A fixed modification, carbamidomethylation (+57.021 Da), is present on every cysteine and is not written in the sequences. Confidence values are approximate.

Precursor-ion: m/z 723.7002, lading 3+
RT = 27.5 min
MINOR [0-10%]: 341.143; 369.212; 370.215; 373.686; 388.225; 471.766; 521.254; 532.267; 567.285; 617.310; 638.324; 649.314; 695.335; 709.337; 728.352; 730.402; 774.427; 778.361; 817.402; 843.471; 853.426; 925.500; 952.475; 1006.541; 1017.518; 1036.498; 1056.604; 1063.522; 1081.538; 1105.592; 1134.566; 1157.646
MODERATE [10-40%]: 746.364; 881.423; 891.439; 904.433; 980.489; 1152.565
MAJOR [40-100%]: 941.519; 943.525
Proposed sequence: ATLSGHAGWVTAISAPQDATSK
Assignment confidence: 99%
Other possibilities: none close
Modified residues: none; Molecular formula: C94H149N27O32; Calculated monoisotopic mass: 2168.0862 Da; Mass error: -3.4 ppm; Backbone bonds with an ion: 11 of 21; Order not shown by the fragments: A1-H6, G8-W9, D18-K22
Peak annotations:
746.364,y(7)
904.433,y(9)
881.423,b(9)
980.489,b(10)
1152.565,b(12)
1063.522,b(11)-H2O
1134.566,b(12)-H2O
817.402,y(8)
1017.518,y(10)
369.212,internal ISAP
1081.538,b(11)
853.426,a(9)
728.352,y(7)-H2O
532.267,b(11)-H2O++
638.324,b(7)
567.285,b(6)
373.686,y(7)++
649.314,y(6)
521.254,y(5)
341.143,internal PQD

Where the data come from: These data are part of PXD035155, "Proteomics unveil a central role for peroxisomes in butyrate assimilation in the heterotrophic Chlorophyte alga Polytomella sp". Sample species: Polytomella sp. SAG 198.80. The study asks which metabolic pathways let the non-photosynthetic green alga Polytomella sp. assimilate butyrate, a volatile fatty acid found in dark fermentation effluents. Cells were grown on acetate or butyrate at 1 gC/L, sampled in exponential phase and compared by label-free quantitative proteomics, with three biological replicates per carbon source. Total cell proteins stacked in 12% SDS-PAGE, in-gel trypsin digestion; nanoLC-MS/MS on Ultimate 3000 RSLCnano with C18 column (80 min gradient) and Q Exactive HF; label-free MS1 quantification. The sample: strain: SAG 198.80; material: cells; medium: HBP medium with butyrate (1 gC/L); time: exponential growth phase. For digestion, trypsin was used. Run on Q Exactive HF.